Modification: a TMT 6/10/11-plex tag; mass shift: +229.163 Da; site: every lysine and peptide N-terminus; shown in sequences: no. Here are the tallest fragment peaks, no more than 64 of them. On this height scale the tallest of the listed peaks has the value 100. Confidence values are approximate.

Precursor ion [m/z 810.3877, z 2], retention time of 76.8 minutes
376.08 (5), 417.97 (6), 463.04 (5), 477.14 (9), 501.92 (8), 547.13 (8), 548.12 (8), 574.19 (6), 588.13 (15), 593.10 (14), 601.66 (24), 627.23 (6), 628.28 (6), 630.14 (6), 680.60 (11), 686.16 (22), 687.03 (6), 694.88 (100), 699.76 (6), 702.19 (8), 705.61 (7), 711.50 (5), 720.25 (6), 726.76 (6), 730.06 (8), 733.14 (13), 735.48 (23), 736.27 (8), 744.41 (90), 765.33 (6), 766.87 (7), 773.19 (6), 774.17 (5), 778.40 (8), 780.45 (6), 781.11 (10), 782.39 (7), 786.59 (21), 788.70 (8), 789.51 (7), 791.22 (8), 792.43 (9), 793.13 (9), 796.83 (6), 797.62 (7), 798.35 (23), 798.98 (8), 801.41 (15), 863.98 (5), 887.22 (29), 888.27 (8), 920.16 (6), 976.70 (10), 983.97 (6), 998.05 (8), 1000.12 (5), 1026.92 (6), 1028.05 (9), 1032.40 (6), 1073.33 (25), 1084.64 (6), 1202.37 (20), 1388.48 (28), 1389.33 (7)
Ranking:
1. MNINGQWEGEVN (confidence 99%)
Chemical formula: C66[13C]4H107N18[15N]O23S
Calculated mass: 1618.7612 Da
Precursor error: -0.2 ppm
Intensity explained: 23%
Bonds covered: 6 of 11
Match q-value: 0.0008
Order not fixed by the main ion series: M1-I3, G5-Q6, G9-E10, V11-N12
Assigned peaks:
376.08 (5) n/a, 417.97 (6) y4+, 463.04 (5) n/a, 477.14 (9) n/a, 501.92 (8) n/a, 547.13 (8) y5+, 548.12 (8) n/a, 574.19 (6) n/a, 588.13 (15) b3+, 593.10 (14) n/a, 601.66 (24) n/a, 627.23 (6) n/a, 628.28 (6) n/a, 630.14 (6) n/a, 680.60 (11) n/a, 686.16 (22) n/a, 687.03 (6) n/a, 694.88 (100) n/a, 699.76 (6) n/a, 702.19 (8) b4+, 705.61 (7) n/a, 711.50 (5) n/a, 720.25 (6) n/a, 726.76 (6) n/a, 730.06 (8) n/a, 733.14 (13) y6+, 735.48 (23) n/a, 736.27 (8) n/a, 744.41 (90) n/a, 765.33 (6) n/a, 766.87 (7) n/a, 773.19 (6) n/a, 774.17 (5) n/a, 778.40 (8) n/a, 780.45 (6) n/a, 781.11 (10) n/a, 782.39 (7) n/a, 786.59 (21) n/a, 788.70 (8) n/a, 789.51 (7) n/a, 791.22 (8) n/a, 792.43 (9) n/a, 793.13 (9) n/a, 796.83 (6) n/a, 797.62 (7) n/a, 798.35 (23) n/a, 798.98 (8) n/a, 801.41 (15) parent-H2O++, 863.98 (5) n/a, 887.22 (29) b6+, 888.27 (8) b6+ isotope, 920.16 (6) n/a, 976.70 (10) n/a, 983.97 (6) n/a, 998.05 (8) n/a, 1000.12 (5) n/a, 1026.92 (6) n/a, 1028.05 (9) n/a, 1032.40 (6) y9+, 1073.33 (25) b7+, 1084.64 (6) n/a, 1202.37 (20) b8+, 1388.48 (28) b10+, 1389.33 (7) b10+ isotope

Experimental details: The material is from Homo sapiens. Sample conditions: strain: WM3918; material: melanoma cells; genotype: CRKL overexpression; extract: anti-V5 immunoprecipitation; multiplexed groups: V5-tagged CRKL bait (6 replicates) and untagged CRKL control (5 replicates). The peptides come from proteins digested with trypsin. Precursors were fragmented using CID; instrument: Orbitrap Fusion Lumos. Fragment masses are of low resolution, good to about 0.5 m/z.